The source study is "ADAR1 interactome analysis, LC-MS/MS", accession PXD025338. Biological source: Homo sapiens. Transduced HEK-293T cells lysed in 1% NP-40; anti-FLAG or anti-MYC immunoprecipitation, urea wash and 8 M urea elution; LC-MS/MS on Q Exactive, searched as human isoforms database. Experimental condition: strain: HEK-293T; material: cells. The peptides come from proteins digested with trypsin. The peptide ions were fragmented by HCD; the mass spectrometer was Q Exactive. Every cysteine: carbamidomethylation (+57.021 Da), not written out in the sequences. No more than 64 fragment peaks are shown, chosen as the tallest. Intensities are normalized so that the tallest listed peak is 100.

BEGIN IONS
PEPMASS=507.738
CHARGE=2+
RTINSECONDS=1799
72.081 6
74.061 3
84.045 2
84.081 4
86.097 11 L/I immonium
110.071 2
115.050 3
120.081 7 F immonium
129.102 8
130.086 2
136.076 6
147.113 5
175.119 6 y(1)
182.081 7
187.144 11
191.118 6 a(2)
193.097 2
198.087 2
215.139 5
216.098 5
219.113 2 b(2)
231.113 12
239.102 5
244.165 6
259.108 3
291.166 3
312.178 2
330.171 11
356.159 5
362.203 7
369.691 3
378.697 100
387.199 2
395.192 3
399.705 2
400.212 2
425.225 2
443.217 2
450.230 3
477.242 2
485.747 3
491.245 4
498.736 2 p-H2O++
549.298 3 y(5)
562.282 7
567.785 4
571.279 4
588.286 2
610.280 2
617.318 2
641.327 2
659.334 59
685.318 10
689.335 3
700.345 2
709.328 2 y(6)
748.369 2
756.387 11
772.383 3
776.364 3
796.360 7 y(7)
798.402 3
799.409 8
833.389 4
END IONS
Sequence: AFSCSSSIR, probability 85%
PTMs: only the fixed ones | Formula: C41H67N13O15S | Theoretical neutral mass: 1013.4600 Da | Explained intensity: 11% | Backbone bonds with an ion: 4 of 8 | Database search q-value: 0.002 | Neutral mass: 1013.461 Da